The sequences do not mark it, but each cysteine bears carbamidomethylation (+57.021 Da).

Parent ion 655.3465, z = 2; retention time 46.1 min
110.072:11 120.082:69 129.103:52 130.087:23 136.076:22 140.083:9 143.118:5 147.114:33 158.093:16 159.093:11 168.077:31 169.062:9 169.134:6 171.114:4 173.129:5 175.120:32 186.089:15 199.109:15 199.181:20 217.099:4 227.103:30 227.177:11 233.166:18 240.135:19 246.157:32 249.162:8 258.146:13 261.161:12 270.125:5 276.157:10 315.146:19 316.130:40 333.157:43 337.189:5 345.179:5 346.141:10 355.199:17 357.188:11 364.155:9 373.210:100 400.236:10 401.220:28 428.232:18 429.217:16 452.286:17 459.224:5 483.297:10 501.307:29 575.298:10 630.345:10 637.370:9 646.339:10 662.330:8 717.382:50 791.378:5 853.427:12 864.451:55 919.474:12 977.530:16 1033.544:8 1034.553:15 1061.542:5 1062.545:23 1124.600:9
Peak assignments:
  373.210 y3
  120.082 imm F
  864.451 y7
  129.103 y1-H2O
  717.382 y6
  333.157 b3
  316.130 b3-NH3
  147.114 y1
  168.077 b2-H2O
  227.103 PE internal
  501.307 y4
  130.087 y1-NH3
  315.146 b3-H2O
  428.232 b4-H2O
  233.166 FL-CO internal
  355.199 y3-H2O
  429.217 b4-NH3
  977.530 y8
  158.093 a2
  186.089 b2
  199.109 PE-CO internal
  258.146 y2-H2O
  919.474 b8-H2O
  261.161 FL internal
  646.339 parent-H2O(2+)
  276.157 y2
  483.297 y4-H2O
  630.345 y5
  346.141 FSE-H2O internal
  575.298 b5-H2O
  1124.600 y9
  364.155 FSE internal
  169.062 b2-NH3
  662.330 b6-H2O
  345.179 SEK internal
  791.378 b7-H2O
Match: QGFLFSEKPEK (prob. 0.99)
PTMs: none
Precursor error: +5.4 ppm
Taxon: Homo sapiens
Observed mass: 1308.678 Da
Residues the ladder does not order: Q1-G2

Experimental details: The sample derives from Homo sapiens. Note that fragmentation was by HCD.